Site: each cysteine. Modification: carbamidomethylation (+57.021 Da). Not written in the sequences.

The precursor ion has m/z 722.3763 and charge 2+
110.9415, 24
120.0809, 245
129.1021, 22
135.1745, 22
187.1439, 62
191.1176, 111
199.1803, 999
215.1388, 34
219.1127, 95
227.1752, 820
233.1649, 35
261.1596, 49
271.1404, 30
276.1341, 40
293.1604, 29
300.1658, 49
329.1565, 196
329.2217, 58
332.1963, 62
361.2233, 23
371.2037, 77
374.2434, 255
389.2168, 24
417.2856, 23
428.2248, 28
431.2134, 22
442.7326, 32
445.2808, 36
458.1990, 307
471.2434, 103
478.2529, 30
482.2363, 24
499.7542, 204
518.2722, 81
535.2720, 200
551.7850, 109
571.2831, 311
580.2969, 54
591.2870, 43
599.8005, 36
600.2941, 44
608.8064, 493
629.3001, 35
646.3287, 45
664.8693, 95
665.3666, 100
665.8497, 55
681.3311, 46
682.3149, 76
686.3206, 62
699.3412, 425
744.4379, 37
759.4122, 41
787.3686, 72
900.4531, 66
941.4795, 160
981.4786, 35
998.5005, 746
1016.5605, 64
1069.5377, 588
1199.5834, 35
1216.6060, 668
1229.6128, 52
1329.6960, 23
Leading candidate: TISEILTGPNNER [90%]
Mods: none
Calculated monoisotopic mass: 1442.7365 Da
Error: +1.1 ppm
Share of listed intensity explained: 4%
Backbone bonds with an ion: 6 of 12
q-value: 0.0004
Protein's organism: Phaffia rhodozyma
Observed mass: 1442.738 Da
Marked peaks:
787.3686	y7+
900.4531	y8+
187.1439	a2+
686.3206	y6+
1229.6128	y11+
629.3001	y5+
215.1388	b2+
431.2134	b4+

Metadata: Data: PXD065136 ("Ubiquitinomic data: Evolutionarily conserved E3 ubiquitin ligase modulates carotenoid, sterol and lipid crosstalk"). Species of origin: Phaffia rhodozyma. The sample: strain: CBS 6938; material: cells; time: 12 h culture; extract: K-ε-GG ubiquitin remnant peptide enrichment. For digestion, trypsin was used. Fragmentation: HCD; instrument: Q Exactive HF-X.